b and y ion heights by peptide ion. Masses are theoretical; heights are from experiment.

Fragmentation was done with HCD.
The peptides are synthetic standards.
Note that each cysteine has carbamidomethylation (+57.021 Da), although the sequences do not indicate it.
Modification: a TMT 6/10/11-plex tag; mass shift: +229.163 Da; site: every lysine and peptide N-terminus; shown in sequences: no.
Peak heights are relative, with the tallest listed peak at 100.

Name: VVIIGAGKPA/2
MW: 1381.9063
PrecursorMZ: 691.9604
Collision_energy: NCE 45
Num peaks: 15
187.108 12 y2
329.239 98 b1
428.307 100 b2
541.391 49 b3
544.366 5 y3
598.910 3 b8++
601.387 9 y4
654.475 15 b4
672.424 4 y5
711.497 12 b5
729.446 11 y6
782.534 5 b6
839.555 3 b7
842.530 7 y7
955.614 3 y8

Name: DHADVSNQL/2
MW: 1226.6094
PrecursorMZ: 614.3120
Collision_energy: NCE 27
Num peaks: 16
260.160 13 y2
334.664 9 b4++
345.197 2 b1
374.203 6 y3
384.198 13 b5++
427.714 12 b6++
461.235 5 y4
482.256 5 b2
484.735 28 b7++
548.765 100 b8++
553.293 6 b3
560.304 2 y5
668.320 14 b4
767.389 24 b5
854.421 14 b6
968.464 18 b7

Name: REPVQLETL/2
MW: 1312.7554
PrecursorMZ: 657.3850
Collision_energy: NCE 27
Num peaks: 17
132.102 4 y1
233.150 26 y2
356.221 2 b4++
362.192 4 y3
386.271 6 b1
420.250 18 b5++
475.276 1 y4
476.793 14 b6++
515.314 15 b2
541.314 100 b7++
591.838 88 b8++
603.335 2 y5
711.435 5 b4
799.456 7 y7
839.494 6 b5
952.578 5 b6
1081.620 12 b7

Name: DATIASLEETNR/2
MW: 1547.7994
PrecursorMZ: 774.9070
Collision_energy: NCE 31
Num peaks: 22
175.119 61 y1
289.162 9 y2
345.197 100 b1
390.210 66 y3
416.234 55 b2
517.282 85 b3
519.252 79 y4
630.366 76 b4
648.295 17 y5
701.403 72 b5
761.379 20 y6
788.435 62 b6
848.411 44 y7
901.519 29 b7
919.448 96 y8
1030.562 78 b8
1032.532 50 y9
1133.580 53 y10
1159.604 58 b9
1204.617 98 y11
1260.652 16 b10
1374.695 24 b11

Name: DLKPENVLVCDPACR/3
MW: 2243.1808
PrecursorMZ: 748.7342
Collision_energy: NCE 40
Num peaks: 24
175.119 14 y1
335.150 2 y2
345.197 16 b1
406.187 1 y3
408.273 8 b3++
456.800 1 b4++
458.281 7 b2
503.239 100 y4
521.321 11 b5++
578.342 33 b6++
627.877 19 b7++
684.419 14 b8++
733.953 3 b9++
778.297 3 y6
815.539 5 b3
871.482 4 b11++
877.365 4 y7
950.503 1 y14++
990.450 4 y8
1089.518 1 y9
1155.677 3 b6
1203.561 2 y10
1254.746 1 b7
1429.656 5 y12

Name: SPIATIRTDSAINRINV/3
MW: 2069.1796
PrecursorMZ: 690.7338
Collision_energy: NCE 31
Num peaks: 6
317.202 33 b1
484.808 17 b7++
592.845 100 b9++
728.422 33 b12++
877.500 33 y16++
886.510 33 y8

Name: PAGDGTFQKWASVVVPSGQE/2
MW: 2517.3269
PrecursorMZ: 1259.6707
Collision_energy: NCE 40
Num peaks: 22
148.060 2 y1
276.119 5 y2
327.223 2 b1
333.140 5 y3
398.260 24 b2
420.173 5 y4
455.282 7 b3
517.225 36 y5
570.308 78 b4
616.294 5 y6
627.330 7 b5
728.378 13 b6
773.925 39 b10++
809.443 57 b11++
852.959 100 b12++
875.446 10 b7
902.493 27 b13++
952.028 14 b14++
1001.562 2 b15++
1003.505 17 b8
1360.763 6 b9
1546.842 3 b10

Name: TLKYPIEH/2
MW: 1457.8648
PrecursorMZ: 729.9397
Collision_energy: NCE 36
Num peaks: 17
156.077 81 y1
285.119 23 y2
331.218 19 b1
398.203 2 y3
444.302 14 b2
482.815 86 b4++
495.256 27 y4
531.342 20 b5++
587.884 60 b6++
652.405 100 b7++
658.320 8 y5
801.560 29 b3
964.623 23 b4
1015.577 5 y6
1061.676 4 b5
1128.661 4 y7
1174.760 7 b6